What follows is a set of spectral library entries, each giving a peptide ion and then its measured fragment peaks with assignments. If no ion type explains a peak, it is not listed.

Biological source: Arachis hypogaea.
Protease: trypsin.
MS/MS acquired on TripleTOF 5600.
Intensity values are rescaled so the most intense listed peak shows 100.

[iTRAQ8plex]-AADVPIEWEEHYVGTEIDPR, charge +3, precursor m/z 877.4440
[110.072,13] immonium H
[136.078,4] immonium Y
[158.093,3] y1-NH3
[159.094,8] immonium W
[175.120,16] y1
[254.161,3] y2-H2O
[255.149,9] y2-NH3
[272.174,100] y2
[305.211,4] whole tag
[340.189,4] int(PIE)
[376.250,8] b1
[430.173,3] int(EHY)
[447.282,4] b2
[562.318,28] b3
[661.385,20] b4
[871.514,3] b6
[886.466,3] y8
[1000.545,4] b7
[1049.521,3] y9
[1581.783,4] b11
[2359.178,5] b18
Conf.: near certain